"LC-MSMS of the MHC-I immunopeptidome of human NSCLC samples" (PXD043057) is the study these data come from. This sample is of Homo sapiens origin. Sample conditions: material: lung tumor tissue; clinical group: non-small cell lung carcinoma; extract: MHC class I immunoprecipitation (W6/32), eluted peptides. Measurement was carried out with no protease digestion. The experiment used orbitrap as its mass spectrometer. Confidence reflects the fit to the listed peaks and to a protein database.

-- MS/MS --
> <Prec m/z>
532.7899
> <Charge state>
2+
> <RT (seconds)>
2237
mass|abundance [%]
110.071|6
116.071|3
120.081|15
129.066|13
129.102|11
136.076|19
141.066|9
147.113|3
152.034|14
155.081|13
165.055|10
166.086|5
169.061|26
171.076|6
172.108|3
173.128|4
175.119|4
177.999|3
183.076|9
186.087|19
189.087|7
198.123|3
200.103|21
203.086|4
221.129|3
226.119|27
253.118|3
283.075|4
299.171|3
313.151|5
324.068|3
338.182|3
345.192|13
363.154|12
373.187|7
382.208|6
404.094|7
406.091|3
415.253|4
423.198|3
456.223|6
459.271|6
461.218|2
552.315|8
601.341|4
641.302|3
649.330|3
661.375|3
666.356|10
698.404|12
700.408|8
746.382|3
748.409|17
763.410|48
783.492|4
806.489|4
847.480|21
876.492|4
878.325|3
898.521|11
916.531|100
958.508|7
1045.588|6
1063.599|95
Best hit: STLPNTIYR
Certainty: near certain, 99%
Elemental formula: C47H77N13O15
Mass error: -0.9 ppm
Share of listed intensity explained: 17%
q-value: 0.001
Taxon: Homo sapiens
Measured neutral mass: 1063.565 Da
Stretches of unproven order: S1-T2, T6-I7
Fragment matches:
136.076  immonium Y
171.076  b2-18
175.119  y1
189.087  b2
338.182  y2
382.208  y6(2+)
552.315  y4
649.330  y5-17
666.356  y5
746.382  y6-17
763.410  y6
876.492  y7